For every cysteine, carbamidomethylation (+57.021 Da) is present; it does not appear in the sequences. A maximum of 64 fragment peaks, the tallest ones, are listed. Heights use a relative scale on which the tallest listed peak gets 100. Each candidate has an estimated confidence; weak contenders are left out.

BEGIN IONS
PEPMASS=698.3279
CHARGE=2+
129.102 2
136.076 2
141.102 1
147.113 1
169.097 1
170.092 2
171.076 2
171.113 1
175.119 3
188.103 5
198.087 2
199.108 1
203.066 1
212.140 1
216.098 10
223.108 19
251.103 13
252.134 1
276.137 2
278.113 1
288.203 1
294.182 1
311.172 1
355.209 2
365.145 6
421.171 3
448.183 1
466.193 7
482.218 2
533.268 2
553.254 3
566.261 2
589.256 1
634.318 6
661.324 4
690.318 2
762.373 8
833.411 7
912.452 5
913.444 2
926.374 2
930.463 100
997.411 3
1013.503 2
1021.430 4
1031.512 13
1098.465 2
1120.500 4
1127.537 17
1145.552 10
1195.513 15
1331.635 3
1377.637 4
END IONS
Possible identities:
#1 SYNTPATQTQER (prob. 0.99)
Calculated monoisotopic mass: 1394.6426 Da; Precursor error: -1.0 ppm; Bonds covered: 8 of 11; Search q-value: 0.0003; Observed mass: 1394.641 Da
Peak assignments: 175.119 y1 +R, 533.268 y4 +TQE, 661.324 y5 +Q, 762.373 y6 +T, 833.411 y7 +A, 930.463 y8 +P, 1031.512 y9 +T, 1145.552 y10 +N, 251.103 b2 +SY, 365.145 b3 +N, 466.193 b4 +T, 912.452 y8-18, 913.444 y8-17, 1013.503 y9-18, 1127.537 y10-18, 448.183 b4-18, 223.108 a2, 141.102 internal PA-28, 169.097 internal PA, 171.113 internal TP-28, 188.103 internal NT-28, 198.087 internal NT-18, 199.108 internal TP, 216.098 internal NT, 278.113 internal YN, 136.076 immonium Y

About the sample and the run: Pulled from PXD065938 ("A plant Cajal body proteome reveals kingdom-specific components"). Sampled organism(s): Nicotiana benthamiana. Sample details: material: leaf nuclear fractions and isolated Cajal bodies; extract: fluorescence-activated sorted nuclei and particles, crosslink reversed; method: label-free, Orbitrap Exploris 480, top20 HCD; pooled peak list. The protease here was trypsin. Note that fragments of known charge are reported as if singly charged.